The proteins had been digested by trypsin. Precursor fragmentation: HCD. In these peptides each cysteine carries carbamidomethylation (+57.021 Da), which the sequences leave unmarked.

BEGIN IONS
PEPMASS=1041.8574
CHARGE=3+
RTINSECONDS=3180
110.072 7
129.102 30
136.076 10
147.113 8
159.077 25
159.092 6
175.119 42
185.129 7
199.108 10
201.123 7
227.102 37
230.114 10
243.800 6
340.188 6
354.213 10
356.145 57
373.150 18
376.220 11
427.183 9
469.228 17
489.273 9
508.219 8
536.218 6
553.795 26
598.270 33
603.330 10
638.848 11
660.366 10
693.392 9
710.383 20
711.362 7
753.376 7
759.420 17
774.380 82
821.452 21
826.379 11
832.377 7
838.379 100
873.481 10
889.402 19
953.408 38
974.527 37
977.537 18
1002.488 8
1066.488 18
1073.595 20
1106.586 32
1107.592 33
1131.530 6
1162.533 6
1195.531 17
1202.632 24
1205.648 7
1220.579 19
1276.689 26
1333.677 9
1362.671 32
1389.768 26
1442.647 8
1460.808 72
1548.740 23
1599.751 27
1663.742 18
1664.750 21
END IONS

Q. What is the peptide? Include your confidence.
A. KGPAPELQGVEVALAPEELELDPM[+15.9949]AM[+15.9949]TQK
Probability correct: 0.99
Close rivals: none found

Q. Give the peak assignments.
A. 129.102 y1-H2O | 147.113 y1 | 185.129 internal AL | 199.108 internal PE-CO | 227.102 internal PE | 230.114 internal TQ | 340.188 internal PEL | 354.213 b4 | 356.145 internal PEE | 376.220 y3 | 427.183 internal APEE | 469.228 internal PEEL | 489.273 b10++ | 553.795 b11++ | 598.270 y10++ | 603.330 b12++ | 638.848 b13++ | 693.392 b7 | 774.380 y7-CH4SO | 821.452 b8 | 832.377 y14++ | 838.379 y7 | 889.402 y8-CH4SO | 953.408 y8 | 977.537 b10 | 1002.488 y9-CH4SO | 1066.488 y9 | 1106.586 b11 | 1107.592 b11 isotope | 1131.530 y10-CH4SO | 1195.531 y10 | 1205.648 b12 | 1276.689 b13 | 1389.768 b14 | 1460.808 b15 | 1599.751 y14-CH4SO | 1663.742 y14 | 1664.750 y14 isotope

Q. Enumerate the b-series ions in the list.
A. b4, b7, b8, b10, b11, b12, b13, b14 and b15.

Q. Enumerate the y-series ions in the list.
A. y1, y3, y7, y8, y9, y10 and y14.

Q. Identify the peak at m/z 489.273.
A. For m/z 489.273, the assignment is b10++: the first 10 residues (KGPAPELQGV), charge 2+.

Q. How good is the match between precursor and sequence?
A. The calculated value is m/z 1041.8578, and the resulting error is -0.4 ppm.